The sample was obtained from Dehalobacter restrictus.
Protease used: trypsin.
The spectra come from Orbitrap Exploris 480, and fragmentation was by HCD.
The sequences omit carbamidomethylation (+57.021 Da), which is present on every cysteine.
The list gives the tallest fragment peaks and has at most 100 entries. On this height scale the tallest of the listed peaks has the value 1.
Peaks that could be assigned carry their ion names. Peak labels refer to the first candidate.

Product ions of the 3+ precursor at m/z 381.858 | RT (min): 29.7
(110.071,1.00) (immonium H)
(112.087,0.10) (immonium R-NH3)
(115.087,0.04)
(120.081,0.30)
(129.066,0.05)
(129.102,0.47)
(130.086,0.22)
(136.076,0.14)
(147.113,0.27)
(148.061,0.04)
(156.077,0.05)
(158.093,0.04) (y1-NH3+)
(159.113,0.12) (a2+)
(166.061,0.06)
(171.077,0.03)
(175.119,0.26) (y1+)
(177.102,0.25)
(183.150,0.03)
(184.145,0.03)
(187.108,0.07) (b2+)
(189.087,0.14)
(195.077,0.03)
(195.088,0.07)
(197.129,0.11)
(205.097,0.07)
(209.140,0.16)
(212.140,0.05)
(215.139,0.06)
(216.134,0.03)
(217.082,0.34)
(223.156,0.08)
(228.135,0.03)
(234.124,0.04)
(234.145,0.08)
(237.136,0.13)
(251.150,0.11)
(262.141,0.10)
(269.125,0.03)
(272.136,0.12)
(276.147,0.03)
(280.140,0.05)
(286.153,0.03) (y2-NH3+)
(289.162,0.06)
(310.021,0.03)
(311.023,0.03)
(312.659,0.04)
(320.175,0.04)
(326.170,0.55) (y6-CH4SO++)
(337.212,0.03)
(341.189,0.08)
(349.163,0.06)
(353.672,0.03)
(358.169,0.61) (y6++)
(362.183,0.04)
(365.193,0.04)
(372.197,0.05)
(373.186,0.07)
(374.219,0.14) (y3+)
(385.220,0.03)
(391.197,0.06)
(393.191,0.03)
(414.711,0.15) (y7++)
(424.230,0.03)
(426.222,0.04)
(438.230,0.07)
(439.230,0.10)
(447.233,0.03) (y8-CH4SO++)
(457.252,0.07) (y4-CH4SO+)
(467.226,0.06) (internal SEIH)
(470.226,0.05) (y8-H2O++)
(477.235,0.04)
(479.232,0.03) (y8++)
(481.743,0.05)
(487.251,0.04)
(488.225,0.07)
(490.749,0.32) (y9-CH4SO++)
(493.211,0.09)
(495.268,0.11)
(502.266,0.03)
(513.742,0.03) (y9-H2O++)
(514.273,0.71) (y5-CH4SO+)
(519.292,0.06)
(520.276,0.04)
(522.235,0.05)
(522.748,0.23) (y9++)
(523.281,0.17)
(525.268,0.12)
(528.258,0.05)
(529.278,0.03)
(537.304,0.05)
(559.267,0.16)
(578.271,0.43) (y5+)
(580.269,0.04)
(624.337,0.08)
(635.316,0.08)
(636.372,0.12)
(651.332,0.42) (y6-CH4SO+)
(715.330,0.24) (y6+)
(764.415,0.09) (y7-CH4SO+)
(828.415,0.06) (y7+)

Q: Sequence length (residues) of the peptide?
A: It has 10 residues.

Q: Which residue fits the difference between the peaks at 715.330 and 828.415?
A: The peaks are 113.085 apart, matching leucine or isoleucine (L/I) with residue mass 113.084.

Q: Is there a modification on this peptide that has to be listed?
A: Yes. Modification entry: oxidation on M7.

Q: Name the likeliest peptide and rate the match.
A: VSEIHGM[Oxidation]AQR (0.99)

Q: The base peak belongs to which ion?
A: Ion immonium H is the peak at m/z 110.071: the immonium ion of histidine.

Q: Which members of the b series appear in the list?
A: b2.

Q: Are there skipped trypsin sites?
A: Count: 0.